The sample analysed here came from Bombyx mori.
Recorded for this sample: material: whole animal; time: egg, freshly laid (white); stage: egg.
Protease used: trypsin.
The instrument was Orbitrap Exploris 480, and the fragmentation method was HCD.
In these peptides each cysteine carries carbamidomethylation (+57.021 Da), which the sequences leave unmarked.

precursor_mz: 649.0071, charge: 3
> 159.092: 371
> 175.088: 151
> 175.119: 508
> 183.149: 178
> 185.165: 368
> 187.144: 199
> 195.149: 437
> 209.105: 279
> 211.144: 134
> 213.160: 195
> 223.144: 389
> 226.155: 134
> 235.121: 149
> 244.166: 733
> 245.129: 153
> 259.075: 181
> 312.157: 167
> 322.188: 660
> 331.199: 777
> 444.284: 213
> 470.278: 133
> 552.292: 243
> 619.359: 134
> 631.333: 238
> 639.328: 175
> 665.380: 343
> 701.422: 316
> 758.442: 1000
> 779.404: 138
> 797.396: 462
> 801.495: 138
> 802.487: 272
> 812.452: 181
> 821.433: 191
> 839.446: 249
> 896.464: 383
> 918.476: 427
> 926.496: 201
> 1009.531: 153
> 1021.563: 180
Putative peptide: FPHAVLFGGTCGGSIISPK, probability 0.99
Formula: C89H137N23O24S; Calculated mass: 1943.9928 Da; Backbone bonds with an ion: 11 of 18; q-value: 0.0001; From protein: Scolexin (100101171, Q1HPY5); Residues: 57-75; Species: Bombyx mori
Peak labels: [(226.16, "y(2)-H2O"), (244.17, "y(2)"), (245.13, "b(2)"), (331.20, "y(3)"), (444.28, "y(4)"), (552.29, "b(5)"), (665.38, "b(6)"), (701.42, "y(7)"), (758.44, "y(8)"), (812.45, "b(7)"), (918.48, "y(9)"), (926.50, "b(9)"), (1009.53, "b(10)-H2O")]